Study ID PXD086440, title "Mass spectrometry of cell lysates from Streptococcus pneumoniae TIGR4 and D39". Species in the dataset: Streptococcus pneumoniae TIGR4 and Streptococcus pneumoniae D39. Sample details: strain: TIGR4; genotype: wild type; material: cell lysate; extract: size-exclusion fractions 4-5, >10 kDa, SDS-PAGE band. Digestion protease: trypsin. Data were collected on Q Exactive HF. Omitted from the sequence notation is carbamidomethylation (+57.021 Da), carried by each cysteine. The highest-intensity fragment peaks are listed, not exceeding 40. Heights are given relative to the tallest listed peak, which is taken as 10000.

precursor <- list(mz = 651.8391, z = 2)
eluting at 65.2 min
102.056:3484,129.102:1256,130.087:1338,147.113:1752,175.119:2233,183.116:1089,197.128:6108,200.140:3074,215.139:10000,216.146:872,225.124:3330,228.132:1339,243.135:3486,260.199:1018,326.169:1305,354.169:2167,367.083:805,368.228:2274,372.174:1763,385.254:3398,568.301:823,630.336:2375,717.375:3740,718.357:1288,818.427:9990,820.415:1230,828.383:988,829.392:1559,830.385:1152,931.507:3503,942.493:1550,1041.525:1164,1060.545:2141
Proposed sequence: ELEITSNMPIR
Assignment confidence: very strong
PTMs: none | Formula: C55H95N15O19S | Calculated mass: 1301.6649 Da | Bond coverage: 7 of 10 | From protein: site-specific DNA-methyltransferase (adenine-specific) (hsdM, A0A0H2ZNQ8) | Neutral mass: 1301.664 Da | Stretches of unproven order: E1-L2, N7-M8, P9-I10
Matched peaks:
a1 102.056
y1 175.119
a2 215.139
b2-H2O 225.124
b2 243.135
b3-H2O 354.169
y3-NH3 368.228
b3 372.174
y3 385.254
b5-H2O 568.301
y5 630.336
y6 717.375
y7 818.427
y8 931.507
y9 1060.545